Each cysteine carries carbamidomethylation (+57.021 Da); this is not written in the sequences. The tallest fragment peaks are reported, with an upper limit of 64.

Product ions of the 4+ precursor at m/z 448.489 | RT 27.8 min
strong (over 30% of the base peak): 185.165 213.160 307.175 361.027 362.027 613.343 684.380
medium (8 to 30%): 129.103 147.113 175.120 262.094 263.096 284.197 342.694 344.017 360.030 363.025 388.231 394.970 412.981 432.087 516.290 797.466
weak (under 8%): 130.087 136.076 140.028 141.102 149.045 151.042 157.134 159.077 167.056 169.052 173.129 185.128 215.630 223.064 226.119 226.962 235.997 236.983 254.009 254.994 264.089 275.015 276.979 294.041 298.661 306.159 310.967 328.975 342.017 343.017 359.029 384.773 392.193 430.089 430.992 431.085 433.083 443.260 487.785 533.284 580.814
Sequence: LAGEM[+15.9949]LDAAEGKGSAVKK - possible
Neutral mass: 1789.927 Da
Peak assignments:
y1-H2O: 129.103
y1-NH3: 130.087
y1: 147.113
a2: 157.134
b2: 185.128
y9-H2O++: 443.260
y10++: 487.785
y12++: 580.814

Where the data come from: Digestion of the proteins employed trypsin. The fragmentation method was HCD, and the measurements were made on Q Exactive HF-X.